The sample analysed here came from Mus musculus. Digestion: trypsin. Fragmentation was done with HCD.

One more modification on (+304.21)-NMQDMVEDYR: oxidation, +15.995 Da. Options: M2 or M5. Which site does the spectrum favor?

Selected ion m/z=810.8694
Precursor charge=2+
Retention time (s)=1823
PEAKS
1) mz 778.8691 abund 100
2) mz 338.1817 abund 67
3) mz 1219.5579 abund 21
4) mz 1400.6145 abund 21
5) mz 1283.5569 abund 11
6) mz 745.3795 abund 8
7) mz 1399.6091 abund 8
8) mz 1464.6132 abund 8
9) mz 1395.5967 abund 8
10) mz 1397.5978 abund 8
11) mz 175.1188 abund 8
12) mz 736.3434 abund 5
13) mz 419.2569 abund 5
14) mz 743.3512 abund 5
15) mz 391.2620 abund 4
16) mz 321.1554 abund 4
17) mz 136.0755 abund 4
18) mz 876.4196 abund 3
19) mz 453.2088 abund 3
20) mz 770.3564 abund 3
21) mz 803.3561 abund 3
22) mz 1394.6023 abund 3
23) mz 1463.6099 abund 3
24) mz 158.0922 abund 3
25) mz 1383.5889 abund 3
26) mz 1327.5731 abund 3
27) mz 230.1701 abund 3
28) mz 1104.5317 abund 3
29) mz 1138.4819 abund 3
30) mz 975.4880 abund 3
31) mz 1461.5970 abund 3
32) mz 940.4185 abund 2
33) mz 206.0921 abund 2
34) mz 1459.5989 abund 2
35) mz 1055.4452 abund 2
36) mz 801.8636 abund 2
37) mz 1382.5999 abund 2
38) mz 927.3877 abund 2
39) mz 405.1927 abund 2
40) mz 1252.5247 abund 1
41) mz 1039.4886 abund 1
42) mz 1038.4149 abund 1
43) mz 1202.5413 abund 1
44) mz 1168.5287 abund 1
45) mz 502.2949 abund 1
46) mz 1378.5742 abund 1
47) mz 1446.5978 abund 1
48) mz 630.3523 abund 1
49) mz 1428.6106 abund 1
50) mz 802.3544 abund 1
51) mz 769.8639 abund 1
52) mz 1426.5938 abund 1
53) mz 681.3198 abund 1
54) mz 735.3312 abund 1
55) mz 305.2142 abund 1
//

Modified at M2: (+304.21)-NM(+15.99)QDMVEDYR. Looking at y7 at 927.3877 and y8 at 1055.4452, the match is with M2, not with M5.

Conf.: 0.99
Peak identities: 136.0755 [immonium Y] | 158.0922 [y1-NH3] | 175.1188 [y1] | 305.2142 [intact tag] | 321.1554 [y2-NH3] | 338.1817 [y2] | 391.2620 [a1] | 419.2569 [b1] | 453.2088 [y3] | 502.2949 [b2-CH4SO] | 630.3523 [b3-CH4SO] | 681.3198 [y5] | 745.3795 [b4-CH4SO] | 778.8691 [p-CH4SO++] | 801.8636 [p-H2O++] | 802.3544 [p-NH3++] | 876.4196 [b5-CH4SO] | 927.3877 [y7] | 940.4185 [b5] | 975.4880 [b6-CH4SO] | 1038.4149 [y8-NH3] | 1039.4886 [b6] | 1055.4452 [y8] | 1104.5317 [b7-CH4SO] | 1138.4819 [y9-CH4SO] | 1168.5287 [b7] | 1219.5579 [b8-CH4SO] | 1283.5569 [b8] | 1428.6106 [b9-H2O]